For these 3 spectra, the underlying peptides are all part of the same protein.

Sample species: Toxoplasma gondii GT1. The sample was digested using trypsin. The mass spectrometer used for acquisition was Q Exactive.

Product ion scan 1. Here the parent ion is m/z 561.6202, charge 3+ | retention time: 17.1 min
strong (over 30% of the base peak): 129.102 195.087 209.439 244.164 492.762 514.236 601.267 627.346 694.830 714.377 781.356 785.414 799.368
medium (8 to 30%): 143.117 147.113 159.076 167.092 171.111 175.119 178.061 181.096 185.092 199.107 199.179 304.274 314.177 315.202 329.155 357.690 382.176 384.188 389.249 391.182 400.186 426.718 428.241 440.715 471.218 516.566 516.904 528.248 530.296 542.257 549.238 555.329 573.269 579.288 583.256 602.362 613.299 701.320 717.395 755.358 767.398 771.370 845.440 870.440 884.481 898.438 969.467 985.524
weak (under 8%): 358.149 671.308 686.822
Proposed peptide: RGDGQSPTVASPSGAAPK
Match confidence: high, 99%
Peak annotations: 129.102 y1-H2O | 143.117 int VA-CO | 147.113 y1 | 159.076 int AS | 171.111 int VA | 181.096 int PT-H2O | 185.092 int SP | 199.107 int PT | 244.164 y2 | 314.177 y7(2+) | 315.202 y3 | 329.155 b3 | 357.690 y8(2+) | 384.188 int PSGAA | 391.182 b8-H2O(2+) | 400.186 b8(2+) | 440.715 b9-H2O(2+) | 514.236 b5 | 530.296 y6 | 573.269 a6 | 583.256 b6-H2O | 601.267 b6 | 627.346 y7 | 714.377 y8 | 755.358 y17-NH3(2+) | 767.398 y9-H2O | 771.370 a8 | 781.356 b8-H2O | 785.414 y9 | 799.368 b8 | 870.440 a9 | 884.481 y10 | 898.438 b9 | 969.467 b10 | 985.524 y11

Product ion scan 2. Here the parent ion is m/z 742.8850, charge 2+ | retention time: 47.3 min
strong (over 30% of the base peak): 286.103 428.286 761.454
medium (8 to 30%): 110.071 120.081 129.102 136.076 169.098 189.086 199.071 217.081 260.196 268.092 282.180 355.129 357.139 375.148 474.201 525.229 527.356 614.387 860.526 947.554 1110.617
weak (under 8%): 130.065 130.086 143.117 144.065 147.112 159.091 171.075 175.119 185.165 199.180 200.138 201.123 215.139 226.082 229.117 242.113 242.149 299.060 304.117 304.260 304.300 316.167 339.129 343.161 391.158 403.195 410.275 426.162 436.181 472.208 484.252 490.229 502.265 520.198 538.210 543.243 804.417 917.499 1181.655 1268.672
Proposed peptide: DTSAYSVFSVPALK
Match confidence: high, 99%
Peak annotations: 120.081 Imm-F | 129.102 y1-H2O | 130.086 y1-NH3 | 136.076 Imm-Y | 147.112 y1 | 169.098 int PA | 189.086 a2 | 199.071 b2-H2O | 217.081 b2 | 260.196 y2 | 282.180 int PAL | 286.103 b3-H2O | 304.117 b3 | 357.139 b4-H2O | 375.148 b4 | 410.275 y4-H2O | 428.286 y4 | 520.198 b5-H2O | 527.356 y5 | 538.210 b5 | 614.387 y6 | 761.454 y7 | 860.526 y8 | 947.554 y9 | 1110.617 y10 | 1181.655 y11 | 1268.672 y12

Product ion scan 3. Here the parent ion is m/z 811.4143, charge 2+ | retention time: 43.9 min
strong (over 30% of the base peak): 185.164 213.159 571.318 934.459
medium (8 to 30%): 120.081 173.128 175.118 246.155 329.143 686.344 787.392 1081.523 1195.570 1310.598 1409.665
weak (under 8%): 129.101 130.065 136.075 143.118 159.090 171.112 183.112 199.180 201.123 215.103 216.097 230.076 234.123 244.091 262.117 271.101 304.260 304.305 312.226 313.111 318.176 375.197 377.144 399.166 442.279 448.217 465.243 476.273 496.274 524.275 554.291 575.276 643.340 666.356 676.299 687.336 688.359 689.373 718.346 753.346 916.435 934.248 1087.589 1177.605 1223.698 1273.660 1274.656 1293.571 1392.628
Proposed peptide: IVVDNFFTDPVEAR
Match confidence: high, 99%
Peak annotations: 120.081 Imm-F | 175.118 y1 | 185.164 a2 | 213.159 b2 | 215.103 int VD | 230.076 int DN | 234.123 int NF-CO | 246.155 y2 | 262.117 int NF | 312.226 b3 | 329.143 int VDN | 375.197 y3 | 377.144 int DNF | 524.275 b5-NH3 | 554.291 y5-NH3 | 571.318 y5 | 686.344 y6 | 688.359 b6 | 787.392 y7 | 934.459 y8 | 1081.523 y9 | 1195.570 y10 | 1293.571 y11-NH3 | 1310.598 y11 | 1392.628 y12-NH3 | 1409.665 y12

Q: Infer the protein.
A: Toxolysin TLN4 (TGGT1_206510, S7UUS1).